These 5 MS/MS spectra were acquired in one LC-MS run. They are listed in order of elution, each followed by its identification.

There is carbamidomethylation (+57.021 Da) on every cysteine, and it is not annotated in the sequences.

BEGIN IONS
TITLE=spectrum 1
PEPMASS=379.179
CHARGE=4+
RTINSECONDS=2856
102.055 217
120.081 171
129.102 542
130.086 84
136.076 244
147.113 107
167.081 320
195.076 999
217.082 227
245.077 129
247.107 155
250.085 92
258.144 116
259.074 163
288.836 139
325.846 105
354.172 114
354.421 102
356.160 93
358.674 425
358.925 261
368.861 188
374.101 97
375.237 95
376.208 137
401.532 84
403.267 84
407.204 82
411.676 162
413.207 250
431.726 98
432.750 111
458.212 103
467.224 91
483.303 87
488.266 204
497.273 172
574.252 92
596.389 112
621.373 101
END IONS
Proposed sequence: EM[Oxidation]DEEDKAFKQK (99%)
Chemical formula: C63H100N16O25S
Species: Homo sapiens
Stretches of unproven order: E1-M2, D3-E4, A8-F9, K10-Q11
Annotation:
- y1, 147.113
- y3, 403.267
- y5, 621.373
- y6(2+), 375.237
- y7(2+), 432.750
- y7(3+), 288.836
- y8(2+), 497.273
- y10(3+), 413.207
- y1-18, 129.102
- y1-17, 130.086
- y2-17, 258.144
- y8-18(2+), 488.266
- b2-18, 259.074
- b3-18, 374.101
- a1, 102.055
- imm(F), 120.081

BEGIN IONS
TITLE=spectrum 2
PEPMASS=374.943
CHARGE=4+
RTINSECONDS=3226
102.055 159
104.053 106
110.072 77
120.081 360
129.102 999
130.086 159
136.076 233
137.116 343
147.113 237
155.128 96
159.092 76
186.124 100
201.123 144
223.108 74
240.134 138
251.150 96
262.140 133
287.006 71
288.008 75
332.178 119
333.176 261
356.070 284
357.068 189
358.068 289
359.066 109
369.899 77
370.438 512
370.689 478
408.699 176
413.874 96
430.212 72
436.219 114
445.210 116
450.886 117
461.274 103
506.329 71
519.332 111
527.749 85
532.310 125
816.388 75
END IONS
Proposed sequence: EKGKFEDMAKADK (99%)
Chemical formula: C64H105N17O22S
Stretches of unproven order: E1-K2, G3-K4, F5-D7
Annotation:
- y1, 147.113
- y2, 262.140
- y3, 333.176
- y4, 461.274
- y5, 532.310
- y6(2+), 332.178
- y9(2+), 527.749
- y11(3+), 413.874
- b12(3+), 450.886
- y1-18, 129.102
- y1-17, 130.086
- y8-18(2+), 445.210
- b2-18, 240.134
- b7-18, 816.388
- b7-18(2+), 408.699
- a1, 102.055
- precursor-18(4+), 370.438
- precursor-17(4+), 370.689
- int KG, 186.124
- imm(M), 104.053
- imm(F), 120.081

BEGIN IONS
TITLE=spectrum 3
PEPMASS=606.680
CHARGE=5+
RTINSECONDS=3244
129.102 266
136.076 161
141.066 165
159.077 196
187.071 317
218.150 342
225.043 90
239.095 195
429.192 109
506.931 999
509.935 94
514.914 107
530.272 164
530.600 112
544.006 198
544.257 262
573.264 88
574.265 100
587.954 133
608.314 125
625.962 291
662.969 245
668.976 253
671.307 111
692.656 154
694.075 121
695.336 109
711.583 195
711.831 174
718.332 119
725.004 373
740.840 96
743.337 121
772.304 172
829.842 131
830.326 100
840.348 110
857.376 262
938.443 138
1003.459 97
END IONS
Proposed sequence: ADAGKEGNNPAEN[Deamidated]GDAKTDQAQKAEGAGDAK (85%)
Chemical formula: C120H193N39O53
Species: Homo sapiens
Stretches of unproven order: A1-D2, A3-N8, N13-D15, A16-K17, T18-K23, A24-D29, A30-K31
Annotation:
- y2, 218.150
- y8, 718.332
- y14(2+), 695.336
- y16(3+), 530.272
- y19(2+), 938.443
- y19(3+), 625.962
- y20(3+), 668.976
- y21(3+), 692.656
- y22(3+), 725.004
- b2, 187.071
- b8, 743.337
- b9, 857.376
- b9(2+), 429.192
- y1-18, 129.102
- b9-17, 840.348
- a2, 159.077

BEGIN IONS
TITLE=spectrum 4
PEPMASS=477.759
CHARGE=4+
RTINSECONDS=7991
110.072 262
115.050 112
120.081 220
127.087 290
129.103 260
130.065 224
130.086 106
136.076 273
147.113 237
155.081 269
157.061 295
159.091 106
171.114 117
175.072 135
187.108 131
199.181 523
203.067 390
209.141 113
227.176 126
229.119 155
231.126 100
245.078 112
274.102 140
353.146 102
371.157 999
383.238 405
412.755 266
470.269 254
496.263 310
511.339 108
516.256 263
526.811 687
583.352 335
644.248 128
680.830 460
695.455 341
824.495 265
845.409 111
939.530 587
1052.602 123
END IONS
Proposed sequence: SDAPTGDVLLDEALKHVK (99%)
Chemical formula: C83H138N22O29
Species: Homo sapiens
Stretches of unproven order: S1-D2, T5-D7, A13-L14, H16-V17
Annotation:
- y1, 147.113
- y3, 383.238
- y4, 511.339
- y4(3+), 171.114
- y6, 695.455
- y7, 824.495
- y7(2+), 412.755
- y8, 939.530
- y8(2+), 470.269
- y9, 1052.602
- y9(2+), 526.811
- y10(2+), 583.352
- b2, 203.067
- b3, 274.102
- b4, 371.157
- b7, 644.248
- y1-18, 129.103
- y1-17, 130.086
- b4-18, 353.146
- a2, 175.072
- int LL-28, 199.181
- int LL, 227.176
- int LD, 229.119
- int DE, 245.078
- imm(H), 110.072

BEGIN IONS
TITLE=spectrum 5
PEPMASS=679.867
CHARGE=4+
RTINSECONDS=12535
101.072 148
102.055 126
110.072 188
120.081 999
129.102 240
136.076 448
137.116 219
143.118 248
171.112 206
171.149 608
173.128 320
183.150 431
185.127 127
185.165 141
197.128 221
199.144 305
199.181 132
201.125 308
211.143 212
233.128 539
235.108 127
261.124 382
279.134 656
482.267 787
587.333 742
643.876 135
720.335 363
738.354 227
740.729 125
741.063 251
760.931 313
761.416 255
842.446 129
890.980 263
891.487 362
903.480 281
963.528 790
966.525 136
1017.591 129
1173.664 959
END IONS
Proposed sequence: VVPYFTQTPYSFLPLPTIKDAYR (90%)
Chemical formula: C132H194N28O34
Species: Homo sapiens
Stretches of unproven order: P3-T8, S11-F12, P14-L15, P16-R23
Annotation:
- y8, 963.528
- y8(2+), 482.267
- y10, 1173.664
- y10(2+), 587.333
- y11(2+), 643.876
- y13(2+), 760.931
- y14(2+), 842.446
- y15(2+), 890.980
- b2, 199.144
- a2, 171.149
- int LP-28, 183.150
- int VP, 197.128
- int LP, 211.143
- int PY-28, 233.128
- int SF, 235.108
- int PY, 261.124
- imm(Q), 101.072
- imm(F), 120.081
- imm(Y), 136.076
- y15(2+) isotope, 891.487

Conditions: The sample is from Homo sapiens. FFPE tissue protein extraction, FASP digestion, SAX fractionation into 6 fractions, super-SILAC heavy-labelled spike-in standard; LC-MS/MS on Q Exactive. Sample conditions: material: prostate tissue, FFPE radical prostatectomy; extract: whole cell protein extract, FASP digest; method: super-SILAC spike-in, SAX fractionation, Q Exactive. Digestion protease: trypsin. Fragmentation: HCD.